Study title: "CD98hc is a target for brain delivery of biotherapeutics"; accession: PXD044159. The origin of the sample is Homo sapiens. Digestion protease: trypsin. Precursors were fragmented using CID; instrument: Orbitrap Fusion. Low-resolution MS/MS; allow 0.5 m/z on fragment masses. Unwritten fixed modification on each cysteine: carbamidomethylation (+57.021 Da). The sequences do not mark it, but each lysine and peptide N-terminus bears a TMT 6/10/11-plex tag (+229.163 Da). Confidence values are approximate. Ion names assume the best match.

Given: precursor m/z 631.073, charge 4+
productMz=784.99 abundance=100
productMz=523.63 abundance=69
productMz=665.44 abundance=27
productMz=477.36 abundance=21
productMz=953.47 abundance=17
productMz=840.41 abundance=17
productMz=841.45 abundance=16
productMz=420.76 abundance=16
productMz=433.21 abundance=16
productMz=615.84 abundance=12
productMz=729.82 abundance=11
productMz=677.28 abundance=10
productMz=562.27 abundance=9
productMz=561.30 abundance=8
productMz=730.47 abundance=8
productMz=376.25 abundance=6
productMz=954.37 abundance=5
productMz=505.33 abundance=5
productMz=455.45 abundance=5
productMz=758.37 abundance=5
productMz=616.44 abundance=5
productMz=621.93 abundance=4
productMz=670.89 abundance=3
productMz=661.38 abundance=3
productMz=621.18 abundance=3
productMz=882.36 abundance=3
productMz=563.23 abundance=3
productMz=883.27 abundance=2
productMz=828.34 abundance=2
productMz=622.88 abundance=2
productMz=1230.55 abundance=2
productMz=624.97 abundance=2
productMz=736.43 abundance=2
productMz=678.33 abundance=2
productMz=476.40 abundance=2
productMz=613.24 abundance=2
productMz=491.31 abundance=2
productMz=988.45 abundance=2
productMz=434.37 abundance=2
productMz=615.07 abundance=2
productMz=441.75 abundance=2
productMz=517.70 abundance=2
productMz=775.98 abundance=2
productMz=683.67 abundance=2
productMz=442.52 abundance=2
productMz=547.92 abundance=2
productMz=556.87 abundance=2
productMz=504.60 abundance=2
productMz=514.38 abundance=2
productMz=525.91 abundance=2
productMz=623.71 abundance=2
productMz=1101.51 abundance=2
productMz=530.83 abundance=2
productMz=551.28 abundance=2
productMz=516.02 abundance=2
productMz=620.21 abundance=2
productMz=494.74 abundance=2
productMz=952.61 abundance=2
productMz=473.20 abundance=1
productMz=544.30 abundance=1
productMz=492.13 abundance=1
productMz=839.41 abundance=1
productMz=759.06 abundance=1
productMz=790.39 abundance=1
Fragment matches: 376.25 y1 +K, 621.18 y8^2+, 670.89 y9^2+ +V, 736.43 y10^2+ +M, 491.31 y10^3+, 784.99 y11^2+ +P, 523.63 y11^3+, 561.30 y12^3+ +L, 615.84 y13^3+ +Y, 677.28 b4, 840.41 b5 +Y, 420.76 b5^2+, 953.47 b6 +L, 477.36 b6^2+, 678.33 b4 13C, 954.37 b6 13C
Rank 1: GLNYYLPMVEEDEHEPK
Reliability: firm, 99%
Lower-ranked matches: none
Calculated mass: 2520.2612 Da
Intensity explained: 62%
Cleavages seen: 7 of 16
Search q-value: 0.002
Observed mass: 2520.263 Da